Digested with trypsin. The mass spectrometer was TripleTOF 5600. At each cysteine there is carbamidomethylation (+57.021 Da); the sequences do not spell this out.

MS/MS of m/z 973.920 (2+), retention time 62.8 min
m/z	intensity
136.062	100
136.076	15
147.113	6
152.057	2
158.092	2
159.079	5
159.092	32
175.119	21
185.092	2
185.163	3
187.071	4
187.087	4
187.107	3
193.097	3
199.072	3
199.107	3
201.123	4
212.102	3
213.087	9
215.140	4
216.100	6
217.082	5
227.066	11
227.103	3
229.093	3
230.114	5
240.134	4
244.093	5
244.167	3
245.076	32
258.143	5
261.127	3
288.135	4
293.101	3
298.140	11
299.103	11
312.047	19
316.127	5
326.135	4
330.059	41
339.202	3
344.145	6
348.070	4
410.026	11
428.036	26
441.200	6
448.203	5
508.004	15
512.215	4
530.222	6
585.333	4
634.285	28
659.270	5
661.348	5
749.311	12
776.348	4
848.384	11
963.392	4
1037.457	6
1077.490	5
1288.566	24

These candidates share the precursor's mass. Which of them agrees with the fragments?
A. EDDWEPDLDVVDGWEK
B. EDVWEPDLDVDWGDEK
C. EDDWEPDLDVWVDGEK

B, peptide EDVWEPDLDVDWGDEK. Matched b and y ions: 3 for A, 11 for B and 3 for C.

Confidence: very strong, 99%
Peak identities: y(1) = 147.113 | y(4) = 448.203 | y(5) = 634.285 | y(6) = 749.311 | y(7) = 848.384 | y(8) = 963.392 | y(11) = 1288.566 | b(2) = 245.076 | b(3) = 344.145 | b(4) = 530.222 | b(5) = 659.270 | y(2)-H2O = 258.143 | b(2)-H2O = 227.066 | b(3)-H2O = 326.135 | b(4)-H2O = 512.215 | a(2) = 217.082 | internal-PDLD = 441.200 | imm(W) = 159.092